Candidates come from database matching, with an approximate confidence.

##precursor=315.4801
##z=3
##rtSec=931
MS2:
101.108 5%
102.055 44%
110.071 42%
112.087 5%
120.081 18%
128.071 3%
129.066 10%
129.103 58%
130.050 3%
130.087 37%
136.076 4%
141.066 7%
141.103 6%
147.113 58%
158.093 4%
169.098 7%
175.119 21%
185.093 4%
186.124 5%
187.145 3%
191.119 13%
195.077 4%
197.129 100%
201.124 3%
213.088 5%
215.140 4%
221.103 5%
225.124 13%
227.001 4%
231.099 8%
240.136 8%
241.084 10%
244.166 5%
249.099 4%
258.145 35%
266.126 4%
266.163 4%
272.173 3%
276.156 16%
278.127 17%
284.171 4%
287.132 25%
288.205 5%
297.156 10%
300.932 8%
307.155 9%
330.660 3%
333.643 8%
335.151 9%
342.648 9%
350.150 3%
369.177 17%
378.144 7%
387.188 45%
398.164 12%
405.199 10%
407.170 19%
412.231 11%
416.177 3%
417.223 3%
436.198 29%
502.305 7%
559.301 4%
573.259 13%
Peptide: LEEHTC(+57.02)R - 90%; alternatively IEEHTC(+57.02)R - 5%
Monoisotopic mass: 943.4182 Da; Intensity explained: 29%; Bonds covered: 5 of 6; Observed mass: 943.418 Da
Ion assignments (best match):
175.119	y_1
335.151	y_2
436.198	y_3
573.259	y_4
287.132	y_4++
416.177	y_6++
158.093	y_1-NH3
278.127	y_4-H2O++
342.648	y_5-H2O++
407.170	y_6-H2O++
225.124	b_2-H2O
215.140	a_2
102.055	E immonium
110.071	H immonium
112.087	R-NH3 immonium

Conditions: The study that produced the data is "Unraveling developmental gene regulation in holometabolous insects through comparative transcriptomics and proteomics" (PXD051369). The sample was taken from Bombyx mori. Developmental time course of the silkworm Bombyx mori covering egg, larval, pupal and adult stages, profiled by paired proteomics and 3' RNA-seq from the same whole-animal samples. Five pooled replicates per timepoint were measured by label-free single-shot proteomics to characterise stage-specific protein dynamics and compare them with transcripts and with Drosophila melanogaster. Recorded for this sample: material: whole animal; time: pupa, day 3 post-pupation; stage: pupa. Digestion enzyme: trypsin. Precursors were fragmented using HCD; instrument: Orbitrap Exploris 480.